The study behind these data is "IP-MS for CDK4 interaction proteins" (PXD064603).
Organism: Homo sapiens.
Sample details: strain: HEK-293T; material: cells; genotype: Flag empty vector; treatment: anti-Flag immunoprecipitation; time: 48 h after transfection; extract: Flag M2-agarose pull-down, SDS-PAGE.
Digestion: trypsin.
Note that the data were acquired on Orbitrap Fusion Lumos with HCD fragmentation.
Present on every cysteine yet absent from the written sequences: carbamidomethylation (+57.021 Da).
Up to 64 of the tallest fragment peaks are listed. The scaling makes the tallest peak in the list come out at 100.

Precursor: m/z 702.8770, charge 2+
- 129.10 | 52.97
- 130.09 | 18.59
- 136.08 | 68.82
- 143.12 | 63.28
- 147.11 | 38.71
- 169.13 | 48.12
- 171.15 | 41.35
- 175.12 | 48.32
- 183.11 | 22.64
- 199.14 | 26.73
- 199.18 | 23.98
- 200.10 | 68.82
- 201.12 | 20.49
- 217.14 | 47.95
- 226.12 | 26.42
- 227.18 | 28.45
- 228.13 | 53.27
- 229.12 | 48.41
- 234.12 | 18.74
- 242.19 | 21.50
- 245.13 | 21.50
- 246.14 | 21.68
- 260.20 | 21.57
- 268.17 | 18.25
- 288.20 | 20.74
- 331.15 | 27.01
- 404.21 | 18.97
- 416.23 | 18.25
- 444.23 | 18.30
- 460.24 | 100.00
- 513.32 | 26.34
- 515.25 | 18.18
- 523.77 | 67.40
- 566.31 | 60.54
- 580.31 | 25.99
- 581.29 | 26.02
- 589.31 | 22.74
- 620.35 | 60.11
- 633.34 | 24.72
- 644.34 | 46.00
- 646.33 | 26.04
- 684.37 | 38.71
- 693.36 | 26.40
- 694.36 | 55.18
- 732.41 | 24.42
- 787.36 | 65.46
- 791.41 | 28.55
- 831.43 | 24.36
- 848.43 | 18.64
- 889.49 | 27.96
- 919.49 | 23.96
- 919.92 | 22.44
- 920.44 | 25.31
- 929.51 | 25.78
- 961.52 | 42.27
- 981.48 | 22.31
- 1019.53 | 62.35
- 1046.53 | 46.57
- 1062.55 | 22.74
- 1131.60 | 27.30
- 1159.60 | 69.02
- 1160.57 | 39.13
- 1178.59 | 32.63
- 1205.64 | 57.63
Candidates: {"AQMLHLHGTGIQV": "secure"}
PTMs: none | Formula: C61H101N19O17S | Calculated mass: 1403.7344 Da | Precursor mass error: +3.6 ppm | Share of listed intensity explained: 32% | Backbone bonds with an ion: 9 of 12 | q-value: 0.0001 | Protein match: Ephrin type-A receptor 7 (EPHA7, Q15375) | Position in protein: 986-998 | Precursor neutral mass: 1403.739 Da | Order taken from the database: A1-Q2, G8-G10
Matched peaks: 200.10 -> b2, 228.13 -> y2-H2O, 229.12 -> y2-NH3, 246.14 -> y2, 331.15 -> b3, 444.23 -> b4, 515.25 -> b10-NH3^2, 523.77 -> b10^2, 580.31 -> b11^2, 581.29 -> b5, 644.34 -> b12^2, 693.36 -> y7-H2O, 694.36 -> b6, 831.43 -> b7, 961.52 -> y9, 1046.53 -> b10, 1159.60 -> b11, 1205.64 -> y11